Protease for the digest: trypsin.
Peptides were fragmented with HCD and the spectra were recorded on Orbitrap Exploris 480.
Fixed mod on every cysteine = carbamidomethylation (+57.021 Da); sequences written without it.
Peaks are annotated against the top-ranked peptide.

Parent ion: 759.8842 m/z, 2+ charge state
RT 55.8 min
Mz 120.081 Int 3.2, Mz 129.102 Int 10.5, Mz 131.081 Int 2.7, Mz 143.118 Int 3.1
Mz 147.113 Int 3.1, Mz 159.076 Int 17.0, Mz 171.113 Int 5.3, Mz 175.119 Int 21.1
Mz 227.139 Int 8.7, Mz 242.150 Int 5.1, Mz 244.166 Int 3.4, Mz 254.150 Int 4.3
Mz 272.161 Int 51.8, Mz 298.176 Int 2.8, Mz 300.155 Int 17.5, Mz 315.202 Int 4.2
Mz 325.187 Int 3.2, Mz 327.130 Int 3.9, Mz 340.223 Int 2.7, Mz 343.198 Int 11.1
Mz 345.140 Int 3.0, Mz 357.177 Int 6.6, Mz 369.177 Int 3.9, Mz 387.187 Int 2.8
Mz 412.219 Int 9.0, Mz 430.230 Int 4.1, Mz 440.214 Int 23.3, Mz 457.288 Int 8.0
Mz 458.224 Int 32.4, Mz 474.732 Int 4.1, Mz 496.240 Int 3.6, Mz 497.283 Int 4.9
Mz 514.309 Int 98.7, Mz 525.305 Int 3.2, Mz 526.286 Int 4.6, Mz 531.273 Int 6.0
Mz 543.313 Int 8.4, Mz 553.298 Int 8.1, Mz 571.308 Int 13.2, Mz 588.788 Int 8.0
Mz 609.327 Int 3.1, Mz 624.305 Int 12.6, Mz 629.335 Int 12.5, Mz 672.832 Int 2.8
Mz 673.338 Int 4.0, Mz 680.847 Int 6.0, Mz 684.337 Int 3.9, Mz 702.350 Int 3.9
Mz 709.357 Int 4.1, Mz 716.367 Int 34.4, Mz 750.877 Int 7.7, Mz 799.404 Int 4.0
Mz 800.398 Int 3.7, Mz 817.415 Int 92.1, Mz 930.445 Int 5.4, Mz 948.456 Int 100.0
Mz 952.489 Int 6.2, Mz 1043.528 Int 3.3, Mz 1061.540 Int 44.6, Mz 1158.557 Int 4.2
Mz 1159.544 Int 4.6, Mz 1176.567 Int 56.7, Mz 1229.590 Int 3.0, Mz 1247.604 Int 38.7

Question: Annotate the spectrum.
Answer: y1 (175.119), y4 (457.288), y5 (514.309), y6 (629.335), y7 (716.367), y8 (817.415), y9 (948.456), y9 2+ (474.732), y10 (1061.540), y10 2+ (531.273), y11 (1176.567), y11 2+ (588.788), y12 (1247.604), y12 2+ (624.305), y13 2+ (680.847), y14 2+ (709.357), b2 (159.076), b3 (272.161), b4 (343.198), b5 (458.224), b6 (571.308), b7 (702.350), b14 2+ (672.832), y5-NH3 (497.283), y8-H2O (799.404), y9-H2O (930.445), y10-H2O (1043.528), y11-H2O (1158.557), y12-H2O (1229.590), b3-H2O (254.150), b4-H2O (325.187), b5-H2O (440.214), b6-H2O (553.298), b7-H2O (684.337), a2 (131.081), a3 (244.166), a4 (315.202), a5 (430.230), a6 (543.313), prec-H2O 2+ (750.877), internal GL-CO (143.118), internal GL (171.113), internal GLA (242.150), internal LAD (300.155), internal DGPG (327.130), internal GLAD (357.177), b14 2+ iso1 (673.338)

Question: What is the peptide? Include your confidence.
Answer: {"TGLADLMTSDGPGKR": "99%"}

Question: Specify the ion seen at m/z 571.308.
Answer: m/z 571.308 represents b6, namely the first 6 residues (TGLADL), charge 1+.

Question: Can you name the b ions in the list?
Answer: b2, b3, b4, b5, b6, b7 and b14.

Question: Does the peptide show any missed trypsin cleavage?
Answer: Count: 1. Location: after K14.

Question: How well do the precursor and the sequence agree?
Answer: The calculated value is m/z 759.8827, and the resulting error is +2.0 ppm.